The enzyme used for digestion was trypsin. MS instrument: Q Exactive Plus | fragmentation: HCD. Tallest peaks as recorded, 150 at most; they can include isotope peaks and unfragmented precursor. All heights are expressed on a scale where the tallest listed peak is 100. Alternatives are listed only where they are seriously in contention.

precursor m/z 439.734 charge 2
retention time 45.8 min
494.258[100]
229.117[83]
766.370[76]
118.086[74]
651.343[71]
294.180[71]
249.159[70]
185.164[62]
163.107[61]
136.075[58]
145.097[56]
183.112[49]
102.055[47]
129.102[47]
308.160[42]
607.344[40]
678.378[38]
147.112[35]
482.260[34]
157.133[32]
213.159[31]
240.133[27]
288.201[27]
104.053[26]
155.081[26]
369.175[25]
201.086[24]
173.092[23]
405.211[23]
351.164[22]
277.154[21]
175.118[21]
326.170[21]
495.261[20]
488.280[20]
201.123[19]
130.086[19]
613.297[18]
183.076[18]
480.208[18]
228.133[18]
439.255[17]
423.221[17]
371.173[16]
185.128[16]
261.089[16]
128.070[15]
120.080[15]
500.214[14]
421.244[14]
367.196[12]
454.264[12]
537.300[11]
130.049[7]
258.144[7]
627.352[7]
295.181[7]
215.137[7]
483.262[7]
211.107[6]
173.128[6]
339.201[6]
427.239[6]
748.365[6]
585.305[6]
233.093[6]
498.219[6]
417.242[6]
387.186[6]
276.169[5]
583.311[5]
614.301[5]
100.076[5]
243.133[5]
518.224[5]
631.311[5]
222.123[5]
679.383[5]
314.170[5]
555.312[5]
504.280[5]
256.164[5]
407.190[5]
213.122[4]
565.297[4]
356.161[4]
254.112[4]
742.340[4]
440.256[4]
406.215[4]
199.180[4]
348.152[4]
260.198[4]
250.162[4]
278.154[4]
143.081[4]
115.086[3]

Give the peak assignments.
{"147.112": "y1", "294.180": "y2", "423.221": "y3", "494.258": "y4", "607.344": "y5", "678.378": "y6", "201.086": "b2", "129.102": "y1-H2O", "130.086": "y1-NH3", "276.169": "y2-H2O", "277.154": "y2-NH3", "405.211": "y3-H2O", "183.076": "b2-H2O", "254.112": "b3-H2O", "367.196": "b4-H2O", "102.055": "a1", "173.092": "a2", "256.164": "internal AAL", "314.170": "internal LAE", "348.152": "internal AEF", "120.080": "immonium F", "295.181": "y2 iso1", "406.215": "y3-H2O iso1", "495.261": "y4 iso1", "679.383": "y6 iso1"}

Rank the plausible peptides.
EAALAEFK
Confidence: secure